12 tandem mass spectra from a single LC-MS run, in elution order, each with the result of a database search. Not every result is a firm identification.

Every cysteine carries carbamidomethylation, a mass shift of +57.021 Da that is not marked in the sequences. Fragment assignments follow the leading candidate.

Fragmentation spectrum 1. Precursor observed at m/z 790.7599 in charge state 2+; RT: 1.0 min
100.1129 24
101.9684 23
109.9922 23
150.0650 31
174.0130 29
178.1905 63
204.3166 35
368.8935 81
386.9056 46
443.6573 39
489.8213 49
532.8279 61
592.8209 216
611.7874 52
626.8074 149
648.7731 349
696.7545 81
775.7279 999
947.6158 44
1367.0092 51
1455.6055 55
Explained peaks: none made
Possible identities: no reliable match

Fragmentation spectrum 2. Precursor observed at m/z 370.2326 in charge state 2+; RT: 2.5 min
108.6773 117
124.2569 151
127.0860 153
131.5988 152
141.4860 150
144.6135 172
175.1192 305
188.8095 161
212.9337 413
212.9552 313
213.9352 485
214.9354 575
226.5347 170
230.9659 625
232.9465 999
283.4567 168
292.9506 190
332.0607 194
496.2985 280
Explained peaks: none made
Possible identities: unassigned

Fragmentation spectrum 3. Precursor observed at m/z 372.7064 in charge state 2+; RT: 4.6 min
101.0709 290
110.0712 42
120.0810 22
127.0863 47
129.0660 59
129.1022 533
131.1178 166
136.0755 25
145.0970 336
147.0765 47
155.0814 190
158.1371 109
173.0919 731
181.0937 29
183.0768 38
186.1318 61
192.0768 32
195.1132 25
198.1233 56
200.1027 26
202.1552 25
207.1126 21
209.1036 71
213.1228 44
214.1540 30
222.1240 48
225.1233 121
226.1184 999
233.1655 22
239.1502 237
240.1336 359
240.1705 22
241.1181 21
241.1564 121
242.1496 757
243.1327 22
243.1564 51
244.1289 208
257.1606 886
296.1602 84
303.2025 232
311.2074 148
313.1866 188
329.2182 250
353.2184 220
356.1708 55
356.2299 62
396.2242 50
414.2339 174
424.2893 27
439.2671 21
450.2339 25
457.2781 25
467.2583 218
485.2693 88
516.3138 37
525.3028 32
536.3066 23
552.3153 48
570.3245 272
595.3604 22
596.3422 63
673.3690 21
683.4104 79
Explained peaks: none made
Possible identities: not identified

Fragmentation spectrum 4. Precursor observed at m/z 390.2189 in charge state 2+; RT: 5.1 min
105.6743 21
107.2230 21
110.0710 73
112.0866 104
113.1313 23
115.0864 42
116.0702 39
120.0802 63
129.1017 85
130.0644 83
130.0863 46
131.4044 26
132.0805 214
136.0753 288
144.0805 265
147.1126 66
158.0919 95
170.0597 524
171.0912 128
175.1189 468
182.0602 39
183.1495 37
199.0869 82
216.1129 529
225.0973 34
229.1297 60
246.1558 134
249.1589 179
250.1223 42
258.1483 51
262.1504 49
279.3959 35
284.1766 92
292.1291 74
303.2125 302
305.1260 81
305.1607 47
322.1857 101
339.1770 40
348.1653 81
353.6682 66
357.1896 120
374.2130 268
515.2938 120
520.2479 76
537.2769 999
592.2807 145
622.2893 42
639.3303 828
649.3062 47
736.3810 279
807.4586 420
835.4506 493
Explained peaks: none made
Possible identities: not identified

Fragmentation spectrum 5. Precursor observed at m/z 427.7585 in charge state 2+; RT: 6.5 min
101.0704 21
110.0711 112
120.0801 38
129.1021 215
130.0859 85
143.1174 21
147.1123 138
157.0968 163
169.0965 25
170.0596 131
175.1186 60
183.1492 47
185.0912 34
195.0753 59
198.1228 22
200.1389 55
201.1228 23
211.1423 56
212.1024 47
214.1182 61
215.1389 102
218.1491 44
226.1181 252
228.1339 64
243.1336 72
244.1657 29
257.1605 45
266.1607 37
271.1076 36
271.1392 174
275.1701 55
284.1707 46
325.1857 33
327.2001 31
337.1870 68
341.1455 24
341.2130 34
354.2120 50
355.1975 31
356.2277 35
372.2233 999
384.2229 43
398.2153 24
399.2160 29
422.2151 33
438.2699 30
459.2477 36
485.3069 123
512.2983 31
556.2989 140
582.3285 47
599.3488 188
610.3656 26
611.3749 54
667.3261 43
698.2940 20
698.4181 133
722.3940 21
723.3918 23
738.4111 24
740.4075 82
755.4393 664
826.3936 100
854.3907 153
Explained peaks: none made
Possible identities: none found

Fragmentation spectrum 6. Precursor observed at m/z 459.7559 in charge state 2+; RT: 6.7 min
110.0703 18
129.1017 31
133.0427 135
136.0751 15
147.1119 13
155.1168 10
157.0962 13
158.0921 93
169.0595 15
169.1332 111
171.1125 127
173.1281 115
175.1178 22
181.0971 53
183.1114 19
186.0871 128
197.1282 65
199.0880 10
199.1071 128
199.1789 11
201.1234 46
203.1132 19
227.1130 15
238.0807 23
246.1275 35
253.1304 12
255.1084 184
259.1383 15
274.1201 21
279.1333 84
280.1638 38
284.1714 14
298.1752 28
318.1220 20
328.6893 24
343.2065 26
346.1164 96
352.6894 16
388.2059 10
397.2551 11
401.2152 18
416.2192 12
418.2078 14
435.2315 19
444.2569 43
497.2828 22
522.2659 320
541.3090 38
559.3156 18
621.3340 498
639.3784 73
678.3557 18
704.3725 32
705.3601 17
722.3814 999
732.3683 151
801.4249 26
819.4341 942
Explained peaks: none made
Possible identities: unassigned

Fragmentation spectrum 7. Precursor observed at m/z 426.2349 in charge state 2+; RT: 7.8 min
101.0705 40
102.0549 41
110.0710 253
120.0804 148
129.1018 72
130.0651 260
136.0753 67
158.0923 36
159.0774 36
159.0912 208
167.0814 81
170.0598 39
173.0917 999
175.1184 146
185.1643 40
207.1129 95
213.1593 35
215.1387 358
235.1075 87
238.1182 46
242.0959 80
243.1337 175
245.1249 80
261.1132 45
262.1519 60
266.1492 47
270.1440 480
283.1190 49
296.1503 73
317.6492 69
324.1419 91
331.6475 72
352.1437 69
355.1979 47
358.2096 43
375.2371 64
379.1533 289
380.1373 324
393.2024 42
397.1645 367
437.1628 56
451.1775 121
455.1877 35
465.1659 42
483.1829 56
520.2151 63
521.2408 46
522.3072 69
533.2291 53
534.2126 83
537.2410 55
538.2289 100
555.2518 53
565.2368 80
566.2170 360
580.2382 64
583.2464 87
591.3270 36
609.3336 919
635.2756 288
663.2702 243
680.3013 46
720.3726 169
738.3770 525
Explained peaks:
y1: 175.12
y2: 262.15
y3: 375.24
y4: 522.31
y5: 609.33
y6: 738.38
b2: 243.13
y1-NH3: 158.09
y2-NH3: 245.12
y3-NH3: 358.21
y5-H2O: 591.33
y6-H2O: 720.37
a2: 215.14
Imm-E: 102.05
Imm-F: 120.08
Possible identities: {"LESFLSR": 0.95}
Elemental formula: C38H62N10O12
Probably mixed in: QMHWPPG/2 at m/z 426.69, with y2 173.09, y3 270.14, b3 397.16, b4 583.25, b5 680.30

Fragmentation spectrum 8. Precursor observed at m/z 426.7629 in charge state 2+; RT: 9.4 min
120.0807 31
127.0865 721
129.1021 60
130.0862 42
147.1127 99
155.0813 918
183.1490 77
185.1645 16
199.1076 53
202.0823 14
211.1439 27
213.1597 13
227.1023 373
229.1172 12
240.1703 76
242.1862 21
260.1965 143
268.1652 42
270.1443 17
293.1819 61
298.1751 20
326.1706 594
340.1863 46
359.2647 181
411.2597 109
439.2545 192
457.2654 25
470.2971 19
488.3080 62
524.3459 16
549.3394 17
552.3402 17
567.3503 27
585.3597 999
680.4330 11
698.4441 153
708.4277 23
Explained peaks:
y1: 147.11
y2: 260.20
y6: 698.44
b2: 155.08
y1-H2O: 129.10
y1-NH3: 130.09
y2-H2O: 242.19
y6-H2O: 680.43
a2: 127.09
internal-PDI: 326.17
internal-PDIL: 439.25
internal-PDILL: 552.34
Possible identities: {"GPPDILLK": 0.40}

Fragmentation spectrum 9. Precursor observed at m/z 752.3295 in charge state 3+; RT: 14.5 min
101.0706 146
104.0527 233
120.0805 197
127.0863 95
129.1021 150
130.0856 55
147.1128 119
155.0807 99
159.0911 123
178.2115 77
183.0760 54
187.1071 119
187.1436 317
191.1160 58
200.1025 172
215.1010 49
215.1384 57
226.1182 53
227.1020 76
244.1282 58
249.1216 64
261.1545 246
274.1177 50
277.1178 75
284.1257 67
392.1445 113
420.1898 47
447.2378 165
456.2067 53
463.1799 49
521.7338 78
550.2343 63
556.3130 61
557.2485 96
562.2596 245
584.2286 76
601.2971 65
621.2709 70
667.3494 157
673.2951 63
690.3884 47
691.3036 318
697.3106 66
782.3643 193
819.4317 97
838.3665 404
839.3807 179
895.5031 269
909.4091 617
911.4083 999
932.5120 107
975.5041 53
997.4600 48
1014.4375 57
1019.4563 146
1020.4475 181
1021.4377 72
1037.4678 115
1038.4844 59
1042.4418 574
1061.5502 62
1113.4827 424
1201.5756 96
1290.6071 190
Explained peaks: none made
Possible identities: unassigned

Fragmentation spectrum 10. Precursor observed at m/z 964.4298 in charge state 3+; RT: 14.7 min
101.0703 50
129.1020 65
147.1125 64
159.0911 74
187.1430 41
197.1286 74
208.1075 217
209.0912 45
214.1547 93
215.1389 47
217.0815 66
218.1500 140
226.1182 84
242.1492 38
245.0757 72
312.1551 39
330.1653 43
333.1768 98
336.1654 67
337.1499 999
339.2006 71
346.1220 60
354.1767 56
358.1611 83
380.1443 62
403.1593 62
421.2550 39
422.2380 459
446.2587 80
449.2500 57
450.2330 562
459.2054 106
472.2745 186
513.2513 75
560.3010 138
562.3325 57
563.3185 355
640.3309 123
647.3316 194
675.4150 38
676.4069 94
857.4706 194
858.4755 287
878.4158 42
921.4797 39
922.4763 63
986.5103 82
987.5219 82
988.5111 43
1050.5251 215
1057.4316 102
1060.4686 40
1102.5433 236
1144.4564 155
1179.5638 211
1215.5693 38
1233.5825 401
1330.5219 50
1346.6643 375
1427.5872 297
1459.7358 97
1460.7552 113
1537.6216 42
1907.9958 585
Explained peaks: none made
Possible identities: no reliable match

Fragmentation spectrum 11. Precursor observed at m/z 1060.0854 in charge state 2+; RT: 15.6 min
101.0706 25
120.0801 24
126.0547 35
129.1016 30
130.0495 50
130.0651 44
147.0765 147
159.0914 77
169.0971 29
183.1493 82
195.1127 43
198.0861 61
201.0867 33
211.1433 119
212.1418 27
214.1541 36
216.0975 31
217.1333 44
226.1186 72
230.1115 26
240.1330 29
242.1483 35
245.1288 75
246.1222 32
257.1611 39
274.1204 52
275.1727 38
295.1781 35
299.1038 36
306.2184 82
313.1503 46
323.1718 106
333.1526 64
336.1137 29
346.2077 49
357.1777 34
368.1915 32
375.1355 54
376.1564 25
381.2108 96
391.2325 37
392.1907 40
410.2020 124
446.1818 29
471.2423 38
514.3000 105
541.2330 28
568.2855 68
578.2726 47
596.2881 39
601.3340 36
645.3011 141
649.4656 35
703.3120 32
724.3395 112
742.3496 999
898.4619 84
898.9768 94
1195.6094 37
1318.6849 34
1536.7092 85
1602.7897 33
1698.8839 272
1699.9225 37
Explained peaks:
y2: 275.17
y3: 346.21
y5: 514.30
y6: 601.33
y12: 1318.68
y16: 1698.88
y17²⁺: 898.46
b2: 211.14
y1-H2O: 129.10
y2-H2O: 257.16
b3-H2O: 306.22
a2: 183.15
internal-PAA: 240.13
internal-PAAQ: 368.19
internal-PPVS: 381.21
internal-PPPV: 391.23
Imm-Q: 101.07
Imm-F: 120.08
Possible identities: {"LPLPPPVSPICTFVSPAAQK": 0.90}
Elemental formula: C99H159N23O26S
Probably mixed in: GSAMQDLAEVNNFPPQSWQ/2 at m/z 1059.98, with y1 147.08, b3 216.10, y5 645.30, b7 703.31, y6 742.35

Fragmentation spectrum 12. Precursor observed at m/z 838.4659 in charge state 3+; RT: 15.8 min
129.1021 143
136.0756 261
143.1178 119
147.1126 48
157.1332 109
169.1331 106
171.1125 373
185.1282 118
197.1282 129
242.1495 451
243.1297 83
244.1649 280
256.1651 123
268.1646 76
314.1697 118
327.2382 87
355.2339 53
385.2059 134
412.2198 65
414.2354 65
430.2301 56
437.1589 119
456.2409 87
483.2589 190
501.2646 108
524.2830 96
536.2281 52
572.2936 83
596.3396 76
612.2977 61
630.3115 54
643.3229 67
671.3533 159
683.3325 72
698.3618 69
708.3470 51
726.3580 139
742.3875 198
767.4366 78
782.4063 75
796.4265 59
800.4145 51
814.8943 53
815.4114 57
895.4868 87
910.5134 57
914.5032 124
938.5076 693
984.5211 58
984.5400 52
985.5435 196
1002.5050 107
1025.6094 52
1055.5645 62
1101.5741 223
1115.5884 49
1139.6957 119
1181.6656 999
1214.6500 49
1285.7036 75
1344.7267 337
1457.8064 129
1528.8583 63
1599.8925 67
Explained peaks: none made
Possible identities: no confident match

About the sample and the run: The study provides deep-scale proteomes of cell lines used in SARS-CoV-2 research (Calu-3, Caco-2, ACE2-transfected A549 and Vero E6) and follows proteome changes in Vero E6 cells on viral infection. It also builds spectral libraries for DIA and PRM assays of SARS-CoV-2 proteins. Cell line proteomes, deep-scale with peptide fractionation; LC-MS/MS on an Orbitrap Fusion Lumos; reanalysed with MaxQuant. Protease: trypsin. The instrument used was Orbitrap Fusion Lumos.